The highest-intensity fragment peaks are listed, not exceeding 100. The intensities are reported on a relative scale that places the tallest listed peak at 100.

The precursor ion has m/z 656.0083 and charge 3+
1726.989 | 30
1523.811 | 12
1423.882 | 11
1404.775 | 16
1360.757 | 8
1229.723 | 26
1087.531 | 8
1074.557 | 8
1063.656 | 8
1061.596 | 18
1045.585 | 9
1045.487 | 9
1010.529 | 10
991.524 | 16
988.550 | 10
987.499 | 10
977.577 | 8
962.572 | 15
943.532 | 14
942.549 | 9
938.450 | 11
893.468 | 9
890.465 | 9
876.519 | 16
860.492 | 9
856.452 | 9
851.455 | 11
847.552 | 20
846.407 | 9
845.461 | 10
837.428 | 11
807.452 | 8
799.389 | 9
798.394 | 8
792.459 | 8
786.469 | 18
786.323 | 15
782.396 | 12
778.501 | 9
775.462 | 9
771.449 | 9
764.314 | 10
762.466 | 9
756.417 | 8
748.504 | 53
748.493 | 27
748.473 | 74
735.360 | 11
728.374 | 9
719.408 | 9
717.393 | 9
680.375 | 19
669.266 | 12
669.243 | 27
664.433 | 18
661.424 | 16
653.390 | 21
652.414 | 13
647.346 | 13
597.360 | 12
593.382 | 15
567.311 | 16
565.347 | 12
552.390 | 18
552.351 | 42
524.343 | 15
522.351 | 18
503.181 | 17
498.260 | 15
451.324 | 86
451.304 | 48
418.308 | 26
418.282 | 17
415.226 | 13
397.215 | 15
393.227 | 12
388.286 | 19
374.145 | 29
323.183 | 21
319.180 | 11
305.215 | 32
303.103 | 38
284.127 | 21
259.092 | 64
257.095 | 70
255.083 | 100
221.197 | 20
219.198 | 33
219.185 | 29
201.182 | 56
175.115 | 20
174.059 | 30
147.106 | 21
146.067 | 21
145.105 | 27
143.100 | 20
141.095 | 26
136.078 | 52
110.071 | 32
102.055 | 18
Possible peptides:
#1 (+42.01)-MEAETTVVSEVPVTK(+304.21), probability 0.90
Molecular formula: C78[13C]7H144N19[15N]O30S
Calculated mass: 1965.0283 Da
Precursor error: -12.8 ppm
Share of listed intensity explained: 17%
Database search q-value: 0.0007
Observed mass: 1965.003 Da
Residues the ladder does not order: T5-V8, S9-E10, P12-T14
Peak assignments: E immonium 102.055; a_1 146.067; b_1 174.059; b_2 303.103; tag ion 305.215; b_3 374.145; y_1 451.324; b_4 503.181; y_4 748.493; b_7-H2O 786.323; y_5 847.552; y_7 1063.656

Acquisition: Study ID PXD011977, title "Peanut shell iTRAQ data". Taxonomy: Arachis hypogaea. Experimental condition: run type: fraction series; material: shell; extract: high-pH reversed-phase peptide fraction; itraq channels: mixed treatment conditions. Peptides were generated by digestion with trypsin. Acquisition instrument: TripleTOF 5600.